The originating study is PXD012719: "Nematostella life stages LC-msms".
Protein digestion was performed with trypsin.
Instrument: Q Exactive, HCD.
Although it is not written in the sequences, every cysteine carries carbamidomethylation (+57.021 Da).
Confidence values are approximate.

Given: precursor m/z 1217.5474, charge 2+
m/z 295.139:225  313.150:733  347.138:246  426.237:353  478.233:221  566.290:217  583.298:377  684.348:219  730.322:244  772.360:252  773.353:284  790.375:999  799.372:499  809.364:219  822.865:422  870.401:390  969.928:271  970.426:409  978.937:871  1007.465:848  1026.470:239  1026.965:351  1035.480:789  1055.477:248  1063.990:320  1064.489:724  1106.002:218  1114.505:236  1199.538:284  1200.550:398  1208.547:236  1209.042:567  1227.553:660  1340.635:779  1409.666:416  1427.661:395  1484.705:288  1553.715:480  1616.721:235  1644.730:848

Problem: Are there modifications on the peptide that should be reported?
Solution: Negative.

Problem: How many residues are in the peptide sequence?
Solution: Residue count: 23.

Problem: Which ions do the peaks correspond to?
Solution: y_5 478.233; y_8 +PTN 790.375; b_5 583.298; b_6 +T 684.348; b_7 +D 799.372; b_8 +A 870.401; b_9 +H 1007.465; b_10 +G 1064.489; b_11 +Y 1227.553; b_12 +L 1340.635; b_13 +S 1427.661; b_14 +G 1484.705; b_15 +C 1644.730; b_15^2 822.865; b_18^2 +PTN 978.937; b_19^2 +L 1035.480; b_20^2 +G 1063.990; b_21^2 +T 1114.505; y_4-18 347.138; y_8-18 772.360; y_8-17 773.353; y_16-18^2 809.364; b_13-18 1409.666; b_18-18^2 969.928; b_18-17^2 970.426; b_19-18^2 1026.470; b_19-17^2 1026.965; b_20-17^2 1055.477; b_21-17^2 1106.002; a_15 1616.721; p-18^2 1208.547; p-17^2 1209.042; internal PTN-18 295.139; internal PTN 313.150; internal PTNL 426.237

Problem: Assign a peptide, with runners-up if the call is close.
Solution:
* LGFQHTDAHGYLSGCPTNLGTGM: 99%

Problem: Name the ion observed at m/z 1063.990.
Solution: Ion: b_20^2. m/z: 1063.990. Corresponds to the first 20 residues (LGFQHTDAHGYLSGCPTNLG), charge 2+.

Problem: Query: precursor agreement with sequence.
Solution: Since the calculated m/z is 1217.5494, the error works out to -1.6 ppm.